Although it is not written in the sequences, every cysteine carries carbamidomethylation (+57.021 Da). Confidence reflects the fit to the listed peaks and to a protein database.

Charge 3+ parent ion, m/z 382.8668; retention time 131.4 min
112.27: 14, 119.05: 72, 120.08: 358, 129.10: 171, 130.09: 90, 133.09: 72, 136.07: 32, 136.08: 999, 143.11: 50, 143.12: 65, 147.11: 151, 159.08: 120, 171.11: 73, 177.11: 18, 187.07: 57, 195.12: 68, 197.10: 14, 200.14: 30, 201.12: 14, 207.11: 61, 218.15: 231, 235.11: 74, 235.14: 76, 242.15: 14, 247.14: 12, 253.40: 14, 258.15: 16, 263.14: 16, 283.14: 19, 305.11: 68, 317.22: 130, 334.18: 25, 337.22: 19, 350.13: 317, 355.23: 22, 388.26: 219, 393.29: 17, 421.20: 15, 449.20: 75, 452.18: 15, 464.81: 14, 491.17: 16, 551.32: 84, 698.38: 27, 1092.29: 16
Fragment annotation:
| m/z | ion |
|---|---|
| 147.11 | y1 +K |
| 218.15 | y2 +A |
| 317.22 | y3 +V |
| 388.26 | y4 +A |
| 551.32 | y5 +Y |
| 698.38 | y6 +F |
| 187.07 | b2 +DA |
| 350.13 | b3 +Y |
| 449.20 | b4 +V |
| 129.10 | y1-H2O |
| 130.09 | y1-NH3 |
| 200.14 | y2-H2O |
| 201.12 | y2-NH3 |
| 159.08 | a2 |
| 143.12 | int(AV-CO) |
| 171.11 | int(AV) |
| 207.11 | int(AY-CO) |
| 235.11 | int(AY) |
| 235.14 | int(YV-CO) |
| 242.15 | int(AVA) |
| 263.14 | int(YV) |
| 334.18 | int(AYV) |
| 120.08 | F immonium |
| 136.08 | Y immonium |
Likeliest peptide: DAYVFYAVAK (prob. 0.99)
Modifications: none
Calculated mass: 1145.5757 Da
Precursor error: +2.5 ppm
Matched intensity: 85%
Bonds covered: 8 of 9
Taxon: Homo sapiens
Order taken from the database: D1-A2

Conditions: Biological source: Homo sapiens. Conditions of this sample: material: colorectal tissue, microdissected cells (FFPE); clinical group: adenoma. Digestion: trypsin. Fragmentation by HCD.